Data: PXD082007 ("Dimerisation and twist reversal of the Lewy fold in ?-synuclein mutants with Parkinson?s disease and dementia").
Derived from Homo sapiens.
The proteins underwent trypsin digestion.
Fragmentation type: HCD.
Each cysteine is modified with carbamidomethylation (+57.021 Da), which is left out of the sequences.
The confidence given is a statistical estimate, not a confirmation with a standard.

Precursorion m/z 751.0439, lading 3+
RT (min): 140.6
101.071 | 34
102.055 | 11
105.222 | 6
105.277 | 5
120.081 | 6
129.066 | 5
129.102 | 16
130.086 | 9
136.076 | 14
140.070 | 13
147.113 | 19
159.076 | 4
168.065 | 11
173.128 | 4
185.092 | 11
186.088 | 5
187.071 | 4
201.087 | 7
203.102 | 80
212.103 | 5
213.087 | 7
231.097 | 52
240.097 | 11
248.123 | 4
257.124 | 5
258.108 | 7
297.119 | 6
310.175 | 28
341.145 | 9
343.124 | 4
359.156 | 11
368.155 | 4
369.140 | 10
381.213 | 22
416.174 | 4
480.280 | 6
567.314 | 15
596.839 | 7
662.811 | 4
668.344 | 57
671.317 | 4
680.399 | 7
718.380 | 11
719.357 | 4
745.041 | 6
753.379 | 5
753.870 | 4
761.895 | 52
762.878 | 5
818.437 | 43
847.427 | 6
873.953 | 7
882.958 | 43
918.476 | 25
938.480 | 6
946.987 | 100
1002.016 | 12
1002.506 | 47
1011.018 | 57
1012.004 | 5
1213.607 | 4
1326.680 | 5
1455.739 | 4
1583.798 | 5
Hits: {"TEQGAELSNEERNLLSVAYK": "99%"}
Elemental formula: C95H155N27O36; Monoisotopic mass: 2250.1128 Da; Precursor error: -1.3 ppm; Matched intensity: 80%; Observed mass: 2250.110 Da
Fragment assignments: y1+ 147.113 | y2+ 310.175 | y3+ 381.213 | y4+ 480.280 | y5+ 567.314 | y6+ 680.399 | y10++ 596.839 | y12++ 718.380 | y13++ 761.895 | y14++ 818.437 | y15++ 882.958 | y16++ 918.476 | y17++ 946.987 | y18++ 1011.018 | b2+ 231.097 | b3+ 359.156 | b4+ 416.174 | y1-H2O+ 129.102 | y1-NH3+ 130.086 | y13-NH3++ 753.379 | y15-H2O++ 873.953 | y17-NH3++ 938.480 | y18-H2O++ 1002.016 | y18-NH3++ 1002.506 | b2-H2O+ 213.087 | b3-H2O+ 341.145 | a2+ 203.102 | precursor-H2O+++ 745.041 | int(GA) 129.066 | int(QG) 186.088 | int(AE) 201.087 | int(EQ-H2O) 240.097 | int(QGA) 257.124 | int(EQ) 258.108 | imm. Q 101.071 | imm. E 102.055 | imm. Y 136.076